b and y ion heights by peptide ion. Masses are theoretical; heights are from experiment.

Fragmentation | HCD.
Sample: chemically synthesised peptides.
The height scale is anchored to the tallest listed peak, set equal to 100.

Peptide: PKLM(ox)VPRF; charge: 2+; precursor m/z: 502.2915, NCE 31
1) (166.086,16) <y1>
2) (226.155,60) <b2>
3) (339.239,25) <b3>
4) (419.240,19) <y3>
5) (419.752,14) <b7 2+>
6) (453.765,40) <y7 2+>
7) (518.309,16) <y4>
8) (665.344,33) <y5>
9) (778.428,100) <y6>
10) (906.523,28) <y7>

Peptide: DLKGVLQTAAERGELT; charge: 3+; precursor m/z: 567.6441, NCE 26
1) (120.066,66) <y1>
2) (229.118,8) <b2>
3) (233.150,22) <y2>
4) (313.697,4) <b6 2+>
5) (357.213,3) <b3>
6) (377.727,24) <b7 2+>
7) (388.201,5) <y7 2+>
8) (423.719,5) <y8 2+>
9) (428.250,26) <b8 2+>
10) (463.769,6) <b9 2+>
11) (474.243,5) <y9 2+>
12) (499.287,3) <b10 2+>
13) (513.303,27) <b5>
14) (538.273,3) <y10 2+>
15) (575.315,6) <y5>
16) (594.815,1) <y11 2+>
17) (626.387,35) <b6>
18) (641.859,11) <b12 2+>
19) (670.370,4) <b13 2+>
20) (704.357,24) <y6>
21) (734.891,100) <b14 2+>
22) (736.907,5) <y14 2+>
23) (754.446,24) <b7>
24) (775.394,92) <y7>
25) (791.433,87) <b15 2+>
26) (846.432,36) <y8>
27) (855.493,9) <b8>
28) (926.531,3) <b9>
29) (947.479,37) <y9>

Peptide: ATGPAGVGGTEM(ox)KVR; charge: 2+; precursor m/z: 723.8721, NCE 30
1) (173.092,2) <b2>
2) (175.119,11) <y1>
3) (274.187,2) <y2>
4) (398.203,6) <b5>
5) (455.225,7) <b6>
6) (525.274,11) <y10 2+>
7) (549.318,6) <y4>
8) (554.293,12) <b7>
9) (609.319,49) <y12 2+>
10) (637.830,83) <y13 2+>
11) (678.360,2) <y5>
12) (688.354,22) <y14 2+>
13) (769.384,2) <b10>
14) (779.408,2) <y6>
15) (836.429,16) <y7>
16) (893.451,100) <y8>
17) (992.519,19) <y9>
18) (1049.541,40) <y10>
19) (1120.578,7) <y11>
20) (1217.631,2) <y12>
21) (1272.625,2) <b14>
22) (1274.652,7) <y13>

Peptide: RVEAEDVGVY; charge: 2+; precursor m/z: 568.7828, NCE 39
1) (182.081,54) <y1>
2) (256.177,2) <b2>
3) (281.150,4) <y2>
4) (293.153,1) <b5 2+>
5) (350.667,1) <b6 2+>
6) (385.219,8) <b3>
7) (456.257,6) <b4>
8) (585.299,10) <b5>
9) (700.326,100) <b6>
10) (799.394,9) <b7>
11) (856.416,83) <b8>
12) (955.484,5) <b9>